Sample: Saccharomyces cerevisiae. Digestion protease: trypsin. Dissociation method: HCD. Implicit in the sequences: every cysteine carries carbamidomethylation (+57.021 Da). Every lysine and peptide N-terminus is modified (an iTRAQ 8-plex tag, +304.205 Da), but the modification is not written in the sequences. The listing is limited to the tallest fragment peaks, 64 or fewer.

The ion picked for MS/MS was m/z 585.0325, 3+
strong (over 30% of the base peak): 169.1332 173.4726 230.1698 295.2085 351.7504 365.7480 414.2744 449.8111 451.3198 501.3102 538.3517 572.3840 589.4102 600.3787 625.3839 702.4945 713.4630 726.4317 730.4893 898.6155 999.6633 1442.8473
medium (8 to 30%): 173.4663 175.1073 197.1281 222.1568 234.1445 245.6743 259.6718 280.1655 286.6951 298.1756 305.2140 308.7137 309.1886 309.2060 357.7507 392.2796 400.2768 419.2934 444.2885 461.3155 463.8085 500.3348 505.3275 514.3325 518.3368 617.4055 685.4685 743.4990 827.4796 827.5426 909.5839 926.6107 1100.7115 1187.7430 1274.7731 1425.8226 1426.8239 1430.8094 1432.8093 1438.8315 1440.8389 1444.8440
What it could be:
1. RGVLPVTTSSK: very high
Calculated mass: 1752.0719 Da | Mass error: +2.2 ppm | Intensity explained: 61% | Backbone bonds with an ion: 10 of 10 | From protein: NADPH-dependent alpha-keto amide reductase (YDL124W, Q07551) | Species: Saccharomyces cerevisiae | Residues the ladder does not order: none
What each peak is: 451.3198: y1, 538.3517: y2, 625.3839: y3, 726.4317: y4, 827.4796: y5, 461.3155: b1, 518.3368: b2, 259.6718: b2 2+, 617.4055: b3, 309.2060: b3 2+, 730.4893: b4, 365.7480: b4 2+, 827.5426: b5, 414.2744: b5 2+, 926.6107: b6, 463.8085: b6 2+, 514.3325: b7 2+, 1274.7731: y10-H2O, 501.3102: b2-NH3, 600.3787: b3-NH3, 713.4630: b4-NH3, 909.5839: b6-NH3, 505.3275: b7-H2O 2+, 589.4102: a3, 702.4945: a4, 898.6155: a6, 169.1332: internal-PV-CO, 197.1281: internal-PV, 280.1655: internal-PVT-H2O, 298.1756: internal-PVT, 305.2140: cleaved tag